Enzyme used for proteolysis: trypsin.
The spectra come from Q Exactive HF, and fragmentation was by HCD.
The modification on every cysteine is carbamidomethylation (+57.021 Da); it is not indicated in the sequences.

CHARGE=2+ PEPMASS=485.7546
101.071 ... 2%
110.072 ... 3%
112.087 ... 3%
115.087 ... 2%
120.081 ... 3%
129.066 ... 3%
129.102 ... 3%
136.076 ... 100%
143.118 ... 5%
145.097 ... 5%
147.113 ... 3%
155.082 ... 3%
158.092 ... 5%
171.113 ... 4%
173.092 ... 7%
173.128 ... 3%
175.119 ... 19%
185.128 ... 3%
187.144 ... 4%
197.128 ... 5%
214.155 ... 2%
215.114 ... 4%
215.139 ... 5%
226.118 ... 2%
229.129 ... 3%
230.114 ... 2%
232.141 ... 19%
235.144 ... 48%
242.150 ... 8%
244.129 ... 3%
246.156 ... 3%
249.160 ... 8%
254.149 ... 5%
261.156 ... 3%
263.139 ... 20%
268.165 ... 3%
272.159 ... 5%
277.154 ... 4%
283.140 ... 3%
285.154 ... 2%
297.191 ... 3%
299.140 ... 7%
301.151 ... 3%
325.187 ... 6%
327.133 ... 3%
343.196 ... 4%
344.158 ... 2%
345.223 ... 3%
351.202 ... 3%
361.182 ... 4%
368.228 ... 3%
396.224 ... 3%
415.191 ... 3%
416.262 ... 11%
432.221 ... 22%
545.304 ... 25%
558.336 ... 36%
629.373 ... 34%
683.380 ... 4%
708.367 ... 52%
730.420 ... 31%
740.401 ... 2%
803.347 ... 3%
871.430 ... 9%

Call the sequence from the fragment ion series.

In neutral form, the 2+ precursor at m/z 485.7546 has a mass of 969.495 Da.

The y ions, taken from the C-terminus, build up from water plus a proton (19.018):
y1 175.119: +156.101 = R
y2 232.141: +57.022 = G
y3 361.182: +129.041 = E
y4 432.221: +71.039 = A
y5 545.304: +113.083 = L/I
y6 708.367: +163.063 = Y
y7 871.430: +163.063 = Y
How far from the last y ion to MH+? 99.07 = V

Sequence matched: VYYLAEGR (theoretical mass 969.492 Da). The mass differences alone cannot distinguish L from I.

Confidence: 0.99
Peak annotations:
m/z 136.08: Imm-Y
m/z 708.37: y6
m/z 235.14: a2
m/z 545.30: y5
m/z 432.22: y4
m/z 263.14: b2
m/z 232.14: y2
m/z 175.12: y1
m/z 871.43: y7
m/z 249.16: int YL-CO
m/z 299.14: int YY-CO
m/z 158.09: y1-NH3
m/z 277.15: int YL
m/z 215.11: y2-NH3
m/z 361.18: y3
m/z 415.19: y4-NH3
m/z 327.13: int YY
m/z 112.09: Imm-R-NH3
m/z 185.13: int LA
m/z 344.16: y3-NH3
Probable second peptide in the scan: AGLTAAAAVAR (2+), giving b2 129.07, b3 242.15, y2 246.16, b4 343.20, y3 345.22, y4 416.26, y6 558.34, y7 629.37, y8 730.42